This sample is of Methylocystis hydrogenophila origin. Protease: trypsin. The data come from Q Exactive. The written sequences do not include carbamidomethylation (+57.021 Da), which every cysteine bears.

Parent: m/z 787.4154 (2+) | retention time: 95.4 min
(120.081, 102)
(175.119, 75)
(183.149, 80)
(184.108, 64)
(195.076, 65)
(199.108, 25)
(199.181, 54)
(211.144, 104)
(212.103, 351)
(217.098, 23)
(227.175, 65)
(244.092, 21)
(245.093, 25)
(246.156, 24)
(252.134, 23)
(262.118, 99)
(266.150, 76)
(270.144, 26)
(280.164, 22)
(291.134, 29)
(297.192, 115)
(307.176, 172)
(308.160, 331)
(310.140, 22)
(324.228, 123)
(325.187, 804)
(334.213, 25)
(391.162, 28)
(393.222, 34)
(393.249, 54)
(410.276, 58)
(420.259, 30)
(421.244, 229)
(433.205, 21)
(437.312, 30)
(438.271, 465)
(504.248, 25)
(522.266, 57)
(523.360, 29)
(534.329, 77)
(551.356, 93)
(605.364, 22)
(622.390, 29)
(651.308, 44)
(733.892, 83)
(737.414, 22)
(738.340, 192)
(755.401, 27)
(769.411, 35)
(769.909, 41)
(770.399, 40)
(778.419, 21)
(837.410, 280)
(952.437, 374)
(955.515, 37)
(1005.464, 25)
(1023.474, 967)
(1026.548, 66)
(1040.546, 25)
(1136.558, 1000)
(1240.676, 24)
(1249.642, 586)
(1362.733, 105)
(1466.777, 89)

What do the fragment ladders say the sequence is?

Precursor (2+) at m/z 787.4154: neutral mass 1572.816 Da.

Stepping through the y ions from the C-terminus, beginning from water plus a proton (19.018):
y1 175.119: +156.101 = R
y2 246.156: +71.037 = A
y3 393.222: +147.066 = F
y4 522.266: +129.044 = E
y5 651.308: +129.042 = E
y6 738.340: +87.032 = S
y7 837.410: +99.070 = V
y8 952.437: +115.027 = D
y9 1023.474: +71.037 = A
y10 1136.558: +113.084 = L/I
y11 1249.642: +113.084 = L/I
y12 1362.733: +113.091 = L/I
Last y ion to MH+: 211.09 = perhaps N + P (order unknown)

b series from the N-terminal end, starting value H+ (1.007):
b2 212.103: +211.096 = perhaps N + P (order unknown)
b3 325.187: +113.084 = L/I
b4 438.271: +113.084 = L/I
b5 551.356: +113.085 = L/I
b6 622.390: +71.034 = A
b7 737.414: +115.024 = D

These singly charged ions give only part of the sequence: [211.096 Da]LLLADVSEEFAR. Leu and Ile weigh the same, so both are written L.

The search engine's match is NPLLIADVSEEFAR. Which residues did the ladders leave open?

NP accounts for the 211.096 gap (calc. 211.096).
Its calculated mass is 1572.815 Da, and the precursor gives 1572.816.

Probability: 0.99
Annotated peaks: imm. F (120.081) | y1 (175.119) | internal PL-28 (183.149) | a2 (184.108) | b2-17 (195.076) | internal LL-28 (199.181) | internal PL (211.144) | b2 (212.103) | internal LL (227.175) | y2 (246.156) | a3 (297.192) | b3-18 (307.176) | b3-17 (308.160) | internal PLL (324.228) | b3 (325.187) | y3 (393.222) | a4 (410.276) | b4-18 (420.259) | b4-17 (421.244) | internal PLLI (437.312) | b4 (438.271) | y4 (522.266) | a5 (523.360) | b5-17 (534.329) | b5 (551.356) | b6-17 (605.364) | b6 (622.390) | y5 (651.308) | b7 (737.414) | y6 (738.340) | y7 (837.410) | y8 (952.437) | y9-18 (1005.464) | y9 (1023.474) | y10 (1136.558) | y11 (1249.642) | y12 (1362.733)